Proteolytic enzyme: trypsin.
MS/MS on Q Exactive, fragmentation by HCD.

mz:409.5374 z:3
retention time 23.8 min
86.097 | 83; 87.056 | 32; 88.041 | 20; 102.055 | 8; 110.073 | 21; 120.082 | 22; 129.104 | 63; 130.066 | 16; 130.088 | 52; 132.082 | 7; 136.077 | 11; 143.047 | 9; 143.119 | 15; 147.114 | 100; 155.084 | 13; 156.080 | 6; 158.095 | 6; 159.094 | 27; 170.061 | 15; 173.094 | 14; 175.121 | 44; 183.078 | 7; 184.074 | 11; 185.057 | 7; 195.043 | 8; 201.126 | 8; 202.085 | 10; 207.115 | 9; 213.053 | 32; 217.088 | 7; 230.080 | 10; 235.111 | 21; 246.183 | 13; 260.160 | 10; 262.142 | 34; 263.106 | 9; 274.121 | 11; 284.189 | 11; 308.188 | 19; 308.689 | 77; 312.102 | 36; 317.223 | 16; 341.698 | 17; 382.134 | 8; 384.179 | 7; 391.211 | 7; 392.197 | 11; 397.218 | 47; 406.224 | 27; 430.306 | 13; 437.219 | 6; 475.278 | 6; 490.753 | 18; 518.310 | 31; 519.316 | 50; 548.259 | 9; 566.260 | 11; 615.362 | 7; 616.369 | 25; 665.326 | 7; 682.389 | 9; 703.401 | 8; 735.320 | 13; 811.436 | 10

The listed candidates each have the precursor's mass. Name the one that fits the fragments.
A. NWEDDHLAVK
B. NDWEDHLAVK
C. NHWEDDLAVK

B, peptide NDWEDHLAVK. Matching the b and y ions to the spectrum gives 7 for A, 10 for B and 4 for C.

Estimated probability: 99%
Peaks accounted for:
y1 +K 147.114
y2 +V 246.183
y3 +A 317.223
y4 +L 430.306
y5++ +H 284.189
y6 +D 682.389
y6++ 341.698
y7 +E 811.436
y7++ 406.224
b2 +ND 230.080
y1-H2O 129.104
y1-NH3 130.088
y7-H2O++ 397.218
y8-NH3++ 490.753
y9-NH3++ 548.259
b2-NH3 213.053
a1 87.056
a2 202.085
internal DHLA 437.219
L/I immonium 86.097
D immonium 88.041
E immonium 102.055
H immonium 110.073
W immonium 159.094